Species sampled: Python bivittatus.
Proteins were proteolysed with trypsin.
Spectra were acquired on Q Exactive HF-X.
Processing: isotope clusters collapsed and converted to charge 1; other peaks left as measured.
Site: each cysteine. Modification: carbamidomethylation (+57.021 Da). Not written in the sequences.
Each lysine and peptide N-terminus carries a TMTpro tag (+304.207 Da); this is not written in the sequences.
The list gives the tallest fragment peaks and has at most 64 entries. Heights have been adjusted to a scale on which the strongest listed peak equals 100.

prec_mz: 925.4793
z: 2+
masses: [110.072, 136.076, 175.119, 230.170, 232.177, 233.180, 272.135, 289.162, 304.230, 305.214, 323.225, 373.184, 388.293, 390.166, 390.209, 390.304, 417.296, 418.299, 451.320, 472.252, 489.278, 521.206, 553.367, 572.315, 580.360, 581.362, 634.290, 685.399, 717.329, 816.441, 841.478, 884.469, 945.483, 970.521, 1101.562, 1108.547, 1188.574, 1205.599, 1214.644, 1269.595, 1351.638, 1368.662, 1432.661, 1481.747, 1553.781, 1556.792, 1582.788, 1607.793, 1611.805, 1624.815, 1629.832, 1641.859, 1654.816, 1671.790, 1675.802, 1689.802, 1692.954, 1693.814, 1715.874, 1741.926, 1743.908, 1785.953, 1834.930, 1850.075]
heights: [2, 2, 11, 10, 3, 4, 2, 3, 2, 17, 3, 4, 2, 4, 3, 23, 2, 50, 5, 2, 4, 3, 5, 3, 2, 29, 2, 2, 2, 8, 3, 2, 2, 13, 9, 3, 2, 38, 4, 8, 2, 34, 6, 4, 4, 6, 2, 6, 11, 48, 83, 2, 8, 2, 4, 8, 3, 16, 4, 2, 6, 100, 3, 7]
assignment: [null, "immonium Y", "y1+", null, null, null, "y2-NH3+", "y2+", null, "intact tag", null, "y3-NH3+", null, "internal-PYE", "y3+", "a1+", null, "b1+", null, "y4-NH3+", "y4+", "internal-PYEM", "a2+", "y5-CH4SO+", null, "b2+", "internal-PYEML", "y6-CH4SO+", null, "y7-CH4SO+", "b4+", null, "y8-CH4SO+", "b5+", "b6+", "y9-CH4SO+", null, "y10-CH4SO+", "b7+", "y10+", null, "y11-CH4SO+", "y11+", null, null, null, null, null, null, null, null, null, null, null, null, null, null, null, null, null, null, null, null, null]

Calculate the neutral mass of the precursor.
The calculation (m/z − 1.00728) × 2 returns 1848.944 Da.

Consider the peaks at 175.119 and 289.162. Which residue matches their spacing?
That is a gap of 114.043, so it matches asparagine (N) (residue mass 114.043).

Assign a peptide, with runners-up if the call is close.
  IYPYEMLM(ox)VTNR [almost certain, 99%]

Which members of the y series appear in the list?
y1, y2, y3, y4, y10 and y11.

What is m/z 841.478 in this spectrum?
The peak at m/z 841.478 is b4+: the first 4 residues (IYPY), charge 1+.

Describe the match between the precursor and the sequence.
Compared with the calculated m/z (925.4792), the error amounts to +0.1 ppm.